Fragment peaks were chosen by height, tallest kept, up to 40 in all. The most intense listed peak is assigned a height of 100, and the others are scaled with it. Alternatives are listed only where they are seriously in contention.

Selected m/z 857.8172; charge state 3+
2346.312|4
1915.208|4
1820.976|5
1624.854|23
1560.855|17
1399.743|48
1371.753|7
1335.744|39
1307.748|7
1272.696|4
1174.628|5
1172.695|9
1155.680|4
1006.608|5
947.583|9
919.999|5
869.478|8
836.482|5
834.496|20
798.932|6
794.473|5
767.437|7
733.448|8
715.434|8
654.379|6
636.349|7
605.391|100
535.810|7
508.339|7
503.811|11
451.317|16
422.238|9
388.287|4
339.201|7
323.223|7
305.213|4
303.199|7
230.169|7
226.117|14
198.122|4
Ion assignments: 451.317 (y_1) | 508.339 (y_2) | 605.391 (y_3) | 303.199 (y_3^2) | 733.448 (y_4) | 834.496 (y_5) | 947.583 (y_6) | 1172.695 (y_8) | 535.810 (b_4^2) | 636.349 (b_7^2) | 1399.743 (b_8) | 1624.854 (b_10) | 869.478 (b_11^2) | 919.999 (b_12^2) | 715.434 (y_4-H2O) | 1006.608 (b_4-CH4SO) | 1335.744 (b_8-CH4SO) | 1560.855 (b_10-CH4SO) | 1820.976 (b_12-H2O) | 1371.753 (a_8) | 836.482 (precursor-CH4SO^3) | 198.122 (QP-CO internal) | 226.117 (QP internal) | 339.201 (PQL internal) | 305.213 (cleaved tag)
Sequence: [+304.2071]-K[+304.2071]M[+15.9949]ADSGGQPQLTQPGK[+304.2071], probability 0.99
Modified residues: a TMTpro tag on the N-terminus, a TMTpro tag on K1, oxidation on M2 and a TMTpro tag on K16
Mass error: -0.4 ppm
Cleavages seen: 9 of 15
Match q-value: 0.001
Protein: Protein NDRG2 (Ndrg2, Q9QYG0)
Protein positions: 287-302
Protein's organism: Mus musculus
Specificity: one end was not made by the enzyme
Order not shown by the fragments: K1-D4, S5-G7, P9-Q10

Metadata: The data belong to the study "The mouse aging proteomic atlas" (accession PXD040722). Taxonomy: Mus musculus. Conditions of this sample: strain: C57BL/6J; genotype: wild type; mixed in run: ages 6, 15, 24 and 30 months. Peptides were produced with trypsin as the protease. Acquisition was done on Orbitrap Fusion Lumos.